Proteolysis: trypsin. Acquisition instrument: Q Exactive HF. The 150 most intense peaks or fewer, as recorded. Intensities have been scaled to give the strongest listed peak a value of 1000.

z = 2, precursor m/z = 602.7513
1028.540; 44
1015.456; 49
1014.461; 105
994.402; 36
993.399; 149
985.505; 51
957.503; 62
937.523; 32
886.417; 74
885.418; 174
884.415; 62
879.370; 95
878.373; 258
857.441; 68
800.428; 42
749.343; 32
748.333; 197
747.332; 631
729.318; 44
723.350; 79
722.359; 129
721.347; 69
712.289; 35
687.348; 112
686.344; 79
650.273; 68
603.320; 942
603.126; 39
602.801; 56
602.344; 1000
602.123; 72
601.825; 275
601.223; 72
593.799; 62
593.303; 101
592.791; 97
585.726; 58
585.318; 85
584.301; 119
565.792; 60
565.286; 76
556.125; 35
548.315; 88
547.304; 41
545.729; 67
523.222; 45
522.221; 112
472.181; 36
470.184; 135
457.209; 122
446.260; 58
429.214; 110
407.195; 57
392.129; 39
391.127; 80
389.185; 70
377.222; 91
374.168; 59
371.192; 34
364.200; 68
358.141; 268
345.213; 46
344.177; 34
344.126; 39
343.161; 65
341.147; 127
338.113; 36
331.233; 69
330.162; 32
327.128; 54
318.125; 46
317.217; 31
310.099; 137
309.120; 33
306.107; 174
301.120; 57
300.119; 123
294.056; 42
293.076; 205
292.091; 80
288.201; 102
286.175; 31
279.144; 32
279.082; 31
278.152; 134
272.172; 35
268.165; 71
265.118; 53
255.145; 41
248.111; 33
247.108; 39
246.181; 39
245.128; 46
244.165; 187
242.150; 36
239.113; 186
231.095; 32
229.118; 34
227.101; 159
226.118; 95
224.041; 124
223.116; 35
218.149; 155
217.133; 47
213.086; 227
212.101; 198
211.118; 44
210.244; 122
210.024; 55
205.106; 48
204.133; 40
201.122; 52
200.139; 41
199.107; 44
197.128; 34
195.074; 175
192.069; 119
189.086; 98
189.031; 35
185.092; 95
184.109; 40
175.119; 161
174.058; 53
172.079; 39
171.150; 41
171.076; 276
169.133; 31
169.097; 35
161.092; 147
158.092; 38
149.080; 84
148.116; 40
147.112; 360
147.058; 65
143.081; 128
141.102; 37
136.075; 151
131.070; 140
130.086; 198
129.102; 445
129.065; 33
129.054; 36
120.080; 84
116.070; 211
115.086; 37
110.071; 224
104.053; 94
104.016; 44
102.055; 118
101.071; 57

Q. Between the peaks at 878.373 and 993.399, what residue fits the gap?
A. The spacing comes out at 115.026. That corresponds to aspartate (D), residue mass 115.027.

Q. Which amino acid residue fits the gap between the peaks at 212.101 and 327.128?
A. Gap 115.027: aspartate (D), residue mass 115.027.

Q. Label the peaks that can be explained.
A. 101.071 imm(Q) | 102.055 imm(E) | 104.053 imm(M) | 129.102 y1-H2O | 130.086 y1-NH3 | 147.112 y1 | 148.116 y1 M+1 | 184.109 a2 | 195.074 b2-NH3 | 212.101 b2 | 278.152 y2 | 309.120 b3-H2O | 310.099 b3-NH3 | 327.128 b3 | 341.147 int(PQD) | 344.126 int(PDM) | 374.168 y6++ | 389.185 y3-H2O | 407.195 y3 | 470.184 int(PQDE) | 472.181 int(DMPQ) | 522.221 y4 | 523.222 y4 M+1 | 545.729 y9++ | 601.223 int(PQDEM) | 650.273 y5 | 729.318 y6-H2O | 747.332 y6 | 748.333 y6 M+1 | 749.343 y6 M+2 | 878.373 y7 | 879.370 y7 M+1 | 993.399 y8 | 994.402 y8 M+1

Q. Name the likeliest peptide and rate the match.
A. NPDMPQDEMK (confidence 99%)

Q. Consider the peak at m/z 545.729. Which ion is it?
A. The peak at m/z 545.729 is y9++: the last 9 residues (PDMPQDEMK), charge 2+.

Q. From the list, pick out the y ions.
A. y1, y2, y3, y4, y5, y6, y7, y8 and y9.